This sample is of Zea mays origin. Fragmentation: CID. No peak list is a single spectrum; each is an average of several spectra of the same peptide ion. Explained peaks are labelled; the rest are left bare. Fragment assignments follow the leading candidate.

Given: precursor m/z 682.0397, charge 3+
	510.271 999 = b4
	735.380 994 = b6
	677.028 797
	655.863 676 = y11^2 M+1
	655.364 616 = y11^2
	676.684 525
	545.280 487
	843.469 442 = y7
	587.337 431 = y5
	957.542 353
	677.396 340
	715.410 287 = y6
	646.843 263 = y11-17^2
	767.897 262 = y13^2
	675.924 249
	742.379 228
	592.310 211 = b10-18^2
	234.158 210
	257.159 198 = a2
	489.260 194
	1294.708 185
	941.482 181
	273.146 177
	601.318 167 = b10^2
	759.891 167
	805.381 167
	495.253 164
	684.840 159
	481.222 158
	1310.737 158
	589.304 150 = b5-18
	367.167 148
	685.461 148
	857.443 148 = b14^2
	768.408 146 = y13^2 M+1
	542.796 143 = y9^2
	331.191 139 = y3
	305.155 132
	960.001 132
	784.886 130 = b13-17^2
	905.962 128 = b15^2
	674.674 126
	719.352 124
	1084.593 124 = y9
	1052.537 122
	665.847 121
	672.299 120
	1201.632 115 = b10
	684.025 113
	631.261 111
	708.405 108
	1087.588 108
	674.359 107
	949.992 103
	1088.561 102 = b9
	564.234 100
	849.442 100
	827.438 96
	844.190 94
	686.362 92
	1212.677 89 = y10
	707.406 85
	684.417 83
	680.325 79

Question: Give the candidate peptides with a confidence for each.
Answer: {"RQPQPQPQQLQQQKPSK": "confident, 99%"}